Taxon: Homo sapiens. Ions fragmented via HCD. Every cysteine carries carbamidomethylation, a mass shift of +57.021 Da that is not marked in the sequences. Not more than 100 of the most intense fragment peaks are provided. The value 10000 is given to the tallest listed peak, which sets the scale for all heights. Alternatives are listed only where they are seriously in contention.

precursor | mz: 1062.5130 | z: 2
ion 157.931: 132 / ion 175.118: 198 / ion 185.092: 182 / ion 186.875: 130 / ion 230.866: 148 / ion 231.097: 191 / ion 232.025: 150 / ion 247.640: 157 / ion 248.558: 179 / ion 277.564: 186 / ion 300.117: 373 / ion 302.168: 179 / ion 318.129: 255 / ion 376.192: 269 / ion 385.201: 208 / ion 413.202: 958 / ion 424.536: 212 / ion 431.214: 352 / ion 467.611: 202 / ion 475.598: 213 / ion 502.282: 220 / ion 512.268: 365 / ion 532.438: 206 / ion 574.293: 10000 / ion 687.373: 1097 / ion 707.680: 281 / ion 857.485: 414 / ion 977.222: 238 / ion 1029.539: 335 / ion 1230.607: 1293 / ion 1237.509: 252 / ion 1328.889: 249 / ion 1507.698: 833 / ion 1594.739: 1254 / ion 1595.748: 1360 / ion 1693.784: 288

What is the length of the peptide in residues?
Residues: 23.

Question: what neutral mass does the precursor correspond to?
2123.011 Da [(m/z − 1.00728) × 2].

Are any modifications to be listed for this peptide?
None.

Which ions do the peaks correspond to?
y1 = 175.12, b2 = 231.10, b3-H2O = 300.12, internal TSI = 302.17, b3 = 318.13, y4 = 376.19, b4-H2O = 413.20, b4 = 431.21, b5-H2O = 512.27, y6 = 574.29, y7 = 687.37, y9 = 857.49, y11 = 1029.54, y14 = 1230.61, y17 = 1507.70, y18 = 1594.74, y18 13C = 1595.75, y19 = 1693.78

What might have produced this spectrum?
#1 ETSIVSGGYGGSGDGLIPTGSGR (prob. 99%)

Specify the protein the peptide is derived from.
Arfaptin-2 (ARFIP2, P53365), residues 47 to 69.

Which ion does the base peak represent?
The peak at m/z 574.293 is the ion y6, which here means the last 6 residues (PTGSGR), charge 1+.